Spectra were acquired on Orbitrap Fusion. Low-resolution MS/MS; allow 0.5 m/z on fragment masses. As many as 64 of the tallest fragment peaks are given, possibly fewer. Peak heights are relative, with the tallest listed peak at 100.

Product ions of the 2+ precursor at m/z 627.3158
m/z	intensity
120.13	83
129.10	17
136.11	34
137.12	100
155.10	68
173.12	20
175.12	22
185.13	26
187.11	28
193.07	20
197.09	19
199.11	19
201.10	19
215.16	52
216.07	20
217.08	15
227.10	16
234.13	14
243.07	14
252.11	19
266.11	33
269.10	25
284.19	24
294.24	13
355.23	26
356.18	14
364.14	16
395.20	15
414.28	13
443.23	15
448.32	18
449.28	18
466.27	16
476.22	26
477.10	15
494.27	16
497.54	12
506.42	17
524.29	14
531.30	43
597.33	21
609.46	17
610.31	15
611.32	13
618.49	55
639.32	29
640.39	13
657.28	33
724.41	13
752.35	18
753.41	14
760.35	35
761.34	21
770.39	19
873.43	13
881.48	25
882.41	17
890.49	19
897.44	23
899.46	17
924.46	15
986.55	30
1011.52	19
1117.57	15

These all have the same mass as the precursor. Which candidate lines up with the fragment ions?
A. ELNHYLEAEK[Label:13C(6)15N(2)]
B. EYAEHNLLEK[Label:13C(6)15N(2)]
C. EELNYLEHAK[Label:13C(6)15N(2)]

ELNHYLEAEK[Label:13C(6)15N(2)], option A.

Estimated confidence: 99%
Fragment annotation: 155.10 = y1, 284.19 = y2, 355.23 = y3, 597.33 = y5, 760.35 = y6, 897.44 = y7, 449.28 = y7++, 1011.52 = y8, 506.42 = y8++, 243.07 = b2, 494.27 = b4, 657.28 = b5, 770.39 = b6, 899.46 = b7, 137.12 = y1-H2O, 266.11 = y2-H2O, 476.22 = b4-H2O, 639.32 = b5-H2O, 752.35 = b6-H2O, 881.48 = b7-H2O, 215.16 = a2, 466.27 = a4 or y4-H2O, 618.49 = prec-H2O++, 136.11 = imm. Y, 640.39 = b5-H2O 13C, 761.34 = y6 13C